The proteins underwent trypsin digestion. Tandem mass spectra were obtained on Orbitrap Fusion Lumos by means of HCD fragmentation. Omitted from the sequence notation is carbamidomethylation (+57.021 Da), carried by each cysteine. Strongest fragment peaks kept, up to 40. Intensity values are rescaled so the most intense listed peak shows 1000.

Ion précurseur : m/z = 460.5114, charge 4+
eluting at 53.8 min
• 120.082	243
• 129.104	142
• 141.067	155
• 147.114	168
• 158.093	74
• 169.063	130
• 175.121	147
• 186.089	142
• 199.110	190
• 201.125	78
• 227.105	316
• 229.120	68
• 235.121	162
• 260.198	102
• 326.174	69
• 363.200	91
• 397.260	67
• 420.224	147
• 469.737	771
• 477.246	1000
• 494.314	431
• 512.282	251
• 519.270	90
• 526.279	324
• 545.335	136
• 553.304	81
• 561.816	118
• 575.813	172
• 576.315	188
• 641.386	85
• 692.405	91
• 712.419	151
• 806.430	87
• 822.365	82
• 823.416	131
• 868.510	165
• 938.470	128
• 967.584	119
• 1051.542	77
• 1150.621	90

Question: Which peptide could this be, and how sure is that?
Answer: LDKSQ[+0.9840]IHDIVLVGGSTR 0.90

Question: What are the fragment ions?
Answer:
- 175.121: y1
- 363.200: y3
- 420.224: y4
- 477.246: y5
- 576.315: y6
- 229.120: b2
- 938.470: b8
- 469.737: b8 2+
- 1051.542: b9
- 526.279: b9 2+
- 1150.621: b10
- 575.813: b10 2+
- 158.093: y1-NH3
- 201.125: a2